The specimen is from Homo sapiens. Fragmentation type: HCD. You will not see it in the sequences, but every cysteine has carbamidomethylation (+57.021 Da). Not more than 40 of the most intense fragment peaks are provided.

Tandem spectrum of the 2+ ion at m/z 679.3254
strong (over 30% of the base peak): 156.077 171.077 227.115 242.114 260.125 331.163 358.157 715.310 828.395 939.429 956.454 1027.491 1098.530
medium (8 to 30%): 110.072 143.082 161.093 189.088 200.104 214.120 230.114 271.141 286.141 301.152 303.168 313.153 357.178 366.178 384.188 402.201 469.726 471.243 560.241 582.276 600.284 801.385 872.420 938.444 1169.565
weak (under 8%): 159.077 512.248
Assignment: TSAAAQLDELMAH 99%
Modifications: none
Calculated monoisotopic mass: 1356.6344 Da
Explained intensity: 96%
Protein match: Leupaxin (LPXN, O60711)
Position in protein: 87-99
Precursor neutral mass: 1356.636 Da
Annotation: {"242.114": "b3-H2O", "828.395": "y7", "171.077": "b2-H2O", "1027.491": "y9", "156.077": "y1", "260.125": "b3", "715.310": "y6", "358.157": "y3", "939.429": "y8-NH3", "227.115": "y2", "956.454": "y8", "1098.530": "y10", "331.163": "b4", "471.243": "y4", "189.088": "b2", "600.284": "y5", "384.188": "b5-H2O", "143.082": "int AA", "161.093": "a2", "313.153": "b4-H2O", "200.104": "int AQ", "1169.565": "y11", "582.276": "y5-H2O", "110.072": "H immonium", "230.114": "int SAA", "402.201": "b5", "938.444": "y8-H2O", "357.178": "int QLD", "469.726": "y8-H2O++", "303.168": "a4", "271.141": "int AAQ", "214.120": "int AAA", "301.152": "int SAAA", "512.248": "b6-H2O", "159.077": "int SA"}